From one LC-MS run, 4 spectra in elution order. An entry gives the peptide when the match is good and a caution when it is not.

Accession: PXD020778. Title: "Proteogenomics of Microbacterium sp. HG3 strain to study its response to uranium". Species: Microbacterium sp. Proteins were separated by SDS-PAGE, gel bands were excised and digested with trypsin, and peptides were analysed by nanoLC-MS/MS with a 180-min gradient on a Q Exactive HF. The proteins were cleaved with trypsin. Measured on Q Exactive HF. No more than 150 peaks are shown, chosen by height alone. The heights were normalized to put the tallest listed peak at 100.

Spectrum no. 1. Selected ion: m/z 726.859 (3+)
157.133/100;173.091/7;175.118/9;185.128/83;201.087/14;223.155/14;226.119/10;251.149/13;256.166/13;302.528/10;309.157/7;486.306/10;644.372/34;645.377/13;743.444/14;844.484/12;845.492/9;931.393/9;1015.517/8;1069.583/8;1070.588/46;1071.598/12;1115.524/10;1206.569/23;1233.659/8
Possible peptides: unidentified

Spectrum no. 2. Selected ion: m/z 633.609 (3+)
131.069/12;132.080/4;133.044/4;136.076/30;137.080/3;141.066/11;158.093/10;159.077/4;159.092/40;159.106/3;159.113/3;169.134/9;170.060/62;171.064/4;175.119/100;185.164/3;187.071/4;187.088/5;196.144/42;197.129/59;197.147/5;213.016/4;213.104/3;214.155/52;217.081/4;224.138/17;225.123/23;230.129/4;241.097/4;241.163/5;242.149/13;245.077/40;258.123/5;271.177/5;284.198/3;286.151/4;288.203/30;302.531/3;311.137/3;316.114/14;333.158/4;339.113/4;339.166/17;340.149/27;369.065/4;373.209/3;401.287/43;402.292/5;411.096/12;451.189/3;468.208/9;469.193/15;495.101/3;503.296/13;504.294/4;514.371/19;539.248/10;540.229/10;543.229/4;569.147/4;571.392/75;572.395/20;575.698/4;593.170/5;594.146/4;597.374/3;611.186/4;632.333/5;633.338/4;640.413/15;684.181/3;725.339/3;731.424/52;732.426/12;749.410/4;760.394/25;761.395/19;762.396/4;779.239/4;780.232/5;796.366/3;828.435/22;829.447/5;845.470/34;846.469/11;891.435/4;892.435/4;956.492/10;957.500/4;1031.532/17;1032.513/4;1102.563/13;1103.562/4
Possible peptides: unassigned

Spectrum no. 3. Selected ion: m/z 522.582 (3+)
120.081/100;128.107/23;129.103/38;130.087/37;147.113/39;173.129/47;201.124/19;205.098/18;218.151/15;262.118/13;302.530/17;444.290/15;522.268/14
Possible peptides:
1. FPTTWDEWVDAAK | tentative
Peak assignments:
120.081: immonium F
129.103: y1-H2O
130.087: y1-NH3
147.113: y1
201.124: y2-NH3
218.151: y2

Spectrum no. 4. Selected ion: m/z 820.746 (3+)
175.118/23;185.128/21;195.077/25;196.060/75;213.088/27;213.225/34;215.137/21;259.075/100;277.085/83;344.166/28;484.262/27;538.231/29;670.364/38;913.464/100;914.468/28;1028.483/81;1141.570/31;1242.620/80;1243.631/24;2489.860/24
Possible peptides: unknown